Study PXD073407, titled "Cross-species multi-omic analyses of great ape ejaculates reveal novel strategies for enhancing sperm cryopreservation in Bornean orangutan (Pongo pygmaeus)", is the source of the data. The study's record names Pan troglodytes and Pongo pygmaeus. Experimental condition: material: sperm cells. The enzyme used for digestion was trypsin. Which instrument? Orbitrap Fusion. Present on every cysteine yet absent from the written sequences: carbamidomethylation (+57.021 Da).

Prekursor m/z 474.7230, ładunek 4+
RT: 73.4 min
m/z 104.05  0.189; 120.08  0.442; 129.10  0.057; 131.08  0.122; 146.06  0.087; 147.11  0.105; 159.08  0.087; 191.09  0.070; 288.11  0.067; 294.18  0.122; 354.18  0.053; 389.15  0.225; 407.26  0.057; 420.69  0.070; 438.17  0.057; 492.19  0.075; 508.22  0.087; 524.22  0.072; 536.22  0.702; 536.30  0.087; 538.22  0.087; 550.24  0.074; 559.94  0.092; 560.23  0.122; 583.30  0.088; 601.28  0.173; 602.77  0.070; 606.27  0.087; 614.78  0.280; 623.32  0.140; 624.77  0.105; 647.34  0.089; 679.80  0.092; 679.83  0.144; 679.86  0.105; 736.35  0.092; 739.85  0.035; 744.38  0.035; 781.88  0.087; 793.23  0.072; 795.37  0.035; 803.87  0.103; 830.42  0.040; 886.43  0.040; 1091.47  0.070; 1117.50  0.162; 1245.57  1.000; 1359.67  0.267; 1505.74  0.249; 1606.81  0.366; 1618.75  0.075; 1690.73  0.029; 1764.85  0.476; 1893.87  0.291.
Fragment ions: 104.05 is M immonium | 120.08 is F immonium | 129.10 is y1-H2O | 131.08 is int(SA-CO) | 147.11 is y1 | 159.08 is int(SA) | 191.09 is a2 | 294.18 is y2 | 614.78 is y11-NH3(2+) | 679.83 is y12(2+) | 744.38 is y13-H2O(2+) | 795.37 is y14-NH3(2+) | 886.43 is y7 | 1245.57 is y11 | 1505.74 is y13 | 1606.81 is y14 | 1764.85 is y16
ID: MSATFIGNSTAIQELFK and a calcium ion in place of two protons (+37.947 Da), position not fixed by the fragments
Conf.: probable, 90%
Other candidates: nothing close
Observed mass: 1894.863 Da